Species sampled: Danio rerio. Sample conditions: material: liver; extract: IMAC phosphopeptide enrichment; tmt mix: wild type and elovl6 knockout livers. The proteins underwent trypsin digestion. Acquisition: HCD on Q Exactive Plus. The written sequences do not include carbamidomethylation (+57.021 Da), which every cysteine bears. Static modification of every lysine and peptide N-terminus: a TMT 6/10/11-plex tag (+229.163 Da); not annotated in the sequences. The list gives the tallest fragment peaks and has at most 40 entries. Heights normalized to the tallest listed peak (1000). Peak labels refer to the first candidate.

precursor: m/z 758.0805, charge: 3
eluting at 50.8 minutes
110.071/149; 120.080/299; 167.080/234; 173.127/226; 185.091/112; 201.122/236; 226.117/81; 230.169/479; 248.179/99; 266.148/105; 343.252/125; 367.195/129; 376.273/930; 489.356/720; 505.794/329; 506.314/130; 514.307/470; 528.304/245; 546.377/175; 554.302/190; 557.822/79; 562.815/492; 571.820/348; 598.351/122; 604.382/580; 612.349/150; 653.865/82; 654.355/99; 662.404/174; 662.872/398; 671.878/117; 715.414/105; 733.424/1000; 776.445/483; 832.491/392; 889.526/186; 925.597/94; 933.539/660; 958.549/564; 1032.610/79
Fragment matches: 733.424 y4 | 376.273 y1 | 489.356 y2 | 933.539 y6 | 604.382 y3 | 958.549 b7-H3PO4 | 776.445 b5 | 230.169 cleaved tag | 832.491 y5 | 201.122 internal VT | 167.080 internal PS-H2O | 173.127 internal VT-CO | 889.526 b6 | 662.404 b4 | 506.314 b2 | 343.252 b1 | 185.091 internal PS | 715.414 y4-H2O | 1032.610 y7
Putative peptide: LYVGNLS[+79.9663]PSVTVEDLK (confidence 99%)
Mods: phosphorylation on S7; Calculated monoisotopic mass: 2271.2169 Da; Precursor error: +1.2 ppm; Backbone bonds with an ion: 12 of 15; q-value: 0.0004; From protein: Insulin-like growth factor 2 mRNA-binding protein 2a (igf2bp2a, A0A0B4J1B0); Species: Danio rerio; Measured neutral mass: 2271.220 Da; Residues the ladder does not order: V3-G4, S7-S9